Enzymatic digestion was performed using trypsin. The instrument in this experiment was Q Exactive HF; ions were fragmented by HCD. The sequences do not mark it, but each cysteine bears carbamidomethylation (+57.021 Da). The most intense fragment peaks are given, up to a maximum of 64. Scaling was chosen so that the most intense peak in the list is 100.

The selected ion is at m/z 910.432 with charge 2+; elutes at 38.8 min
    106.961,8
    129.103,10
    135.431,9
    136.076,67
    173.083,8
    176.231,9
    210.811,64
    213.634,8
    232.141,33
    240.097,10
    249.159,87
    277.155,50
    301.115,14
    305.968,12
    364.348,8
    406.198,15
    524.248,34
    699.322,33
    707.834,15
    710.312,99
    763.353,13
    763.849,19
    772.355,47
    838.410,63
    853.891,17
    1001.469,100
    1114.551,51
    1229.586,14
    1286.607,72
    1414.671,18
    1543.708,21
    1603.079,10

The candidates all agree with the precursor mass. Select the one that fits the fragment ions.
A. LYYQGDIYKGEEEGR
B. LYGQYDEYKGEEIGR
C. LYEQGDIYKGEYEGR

Answer C: LYEQGDIYKGEYEGR. In terms of matched b and y ions, the counts are 5 for A, 5 for B and 15 for C.

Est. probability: 99%
Peak labels:
mz,ion
136.076,Imm-Y
232.141,y2
249.159,a2
277.155,b2
301.115,QGD internal
406.198,b3
524.248,y4
699.322,y12-17^2
707.834,y12^2
710.312,y6
763.353,y13-18^2
763.849,y13-17^2
772.355,y13^2
838.410,y7
853.891,y14^2
1001.469,y8
1114.551,y9
1229.586,y10
1286.607,y11
1414.671,y12
1543.708,y13